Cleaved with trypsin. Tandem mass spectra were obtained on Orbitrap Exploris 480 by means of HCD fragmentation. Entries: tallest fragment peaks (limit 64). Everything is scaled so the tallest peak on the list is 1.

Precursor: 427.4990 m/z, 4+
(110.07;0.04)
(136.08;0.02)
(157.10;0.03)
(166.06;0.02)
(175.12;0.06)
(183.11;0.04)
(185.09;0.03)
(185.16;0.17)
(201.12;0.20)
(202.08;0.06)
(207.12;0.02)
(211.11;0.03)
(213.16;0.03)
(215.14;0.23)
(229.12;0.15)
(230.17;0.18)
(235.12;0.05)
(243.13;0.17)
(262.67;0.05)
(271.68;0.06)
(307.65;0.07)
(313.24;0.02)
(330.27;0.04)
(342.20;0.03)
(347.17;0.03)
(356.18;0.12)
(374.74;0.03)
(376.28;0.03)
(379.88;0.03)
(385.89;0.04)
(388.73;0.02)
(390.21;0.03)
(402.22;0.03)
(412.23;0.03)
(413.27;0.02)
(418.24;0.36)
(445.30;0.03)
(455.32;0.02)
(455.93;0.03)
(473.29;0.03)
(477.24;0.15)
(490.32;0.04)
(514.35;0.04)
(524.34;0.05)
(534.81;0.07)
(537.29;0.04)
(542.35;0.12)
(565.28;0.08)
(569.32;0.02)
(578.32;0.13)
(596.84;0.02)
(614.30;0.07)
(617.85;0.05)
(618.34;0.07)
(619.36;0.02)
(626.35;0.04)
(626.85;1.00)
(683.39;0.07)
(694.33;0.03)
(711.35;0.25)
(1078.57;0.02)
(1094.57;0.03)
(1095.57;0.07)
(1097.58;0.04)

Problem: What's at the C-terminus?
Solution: R, that is, arginine.

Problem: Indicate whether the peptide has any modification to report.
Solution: Yes, specifically a TMT 6/10/11-plex tag on K7.

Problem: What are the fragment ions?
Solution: {"y(1) +R": 175.12, "y(3) +SQ": 390.21, "y(4) +S": 477.24, "y(5) +H": 614.30, "y(5)^2": 307.65, "y(6) +P": 711.35, "y(6)^2": 356.18, "y(7)^2 +K(+229.16)": 534.81, "y(8)^2 +S": 578.32, "y(8)^3": 385.89, "y(9)^2 +P": 626.85, "y(9)^3": 418.24, "y(10)^2 +I": 683.39, "y(10)^3": 455.93, "b(2) +IE": 243.13, "b(3) +V": 342.20, "y(6)-17": 694.33, "y(6)-18^2": 347.17, "y(8)-18^2": 569.32, "y(9)-18^2": 617.85, "y(9)-17^2": 618.34, "a(2)": 215.14, "int(PS-28)": 157.10, "int(PS)": 185.09, "int(VI-28)": 185.16, "int(EV-28)": 201.12, "int(PH-28)": 207.12, "int(EV-18)": 211.11, "int(VI)": 213.16, "int(EV)": 229.12, "int(PH)": 235.12, "int(SK(+229.16))": 445.30, "int(K(+229.16)P)": 455.32, "int(PSK(+229.16)-18)": 524.34, "int(PSK(+229.16))": 542.35, "H immonium": 110.07, "whole tag": 230.17}

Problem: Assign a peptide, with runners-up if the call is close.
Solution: IEVIPSK(+229.16)PHSSQR, confident

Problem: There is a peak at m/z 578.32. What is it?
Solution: Ion y(8)^2 is the peak at m/z 578.32: the last 8 residues (SKPHSSQR), charge 2+.

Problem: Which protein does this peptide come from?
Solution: Malic enzyme (AOB46_17560, A0A0N1KSM0, Chryseobacterium indologenes), residues 28 to 40 (shared; other genes: 5).

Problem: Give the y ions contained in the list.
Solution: y1, y3, y4, y5, y6, y7, y8, y9 and y10.